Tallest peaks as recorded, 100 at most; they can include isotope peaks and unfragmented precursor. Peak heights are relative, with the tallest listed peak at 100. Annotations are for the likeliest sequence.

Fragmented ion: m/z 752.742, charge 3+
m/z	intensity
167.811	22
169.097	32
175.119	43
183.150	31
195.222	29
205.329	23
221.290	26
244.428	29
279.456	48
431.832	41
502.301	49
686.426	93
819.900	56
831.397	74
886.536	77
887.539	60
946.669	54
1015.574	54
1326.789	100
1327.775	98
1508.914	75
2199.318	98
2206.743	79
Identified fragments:
y1 +R: 175.119
y4 +VID: 502.301
y6 +AL: 686.426
y8 +SL: 886.536
y9 +E: 1015.574
y12 +PLT: 1326.789
b8: 831.397
y8+i: 887.539
Best match: YADVDPAVVPLTESLALVIDR
Probability: 90%
Modifications: none
Calculated mass: 2255.2049 Da
Share of listed intensity explained: 43%
Backbone bonds with an ion: 7 of 20
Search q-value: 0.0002
Taxon: Candida albicans
Measured neutral mass: 2255.204 Da

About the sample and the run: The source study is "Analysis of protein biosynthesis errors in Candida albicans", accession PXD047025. Source organism: Candida albicans. Sample conditions: strain: T0; genotype: wild type; material: cells; medium: YPD; time: exponential phase (OD 1.0-1.5). The digest was prepared with trypsin. The instrument used was Q Exactive.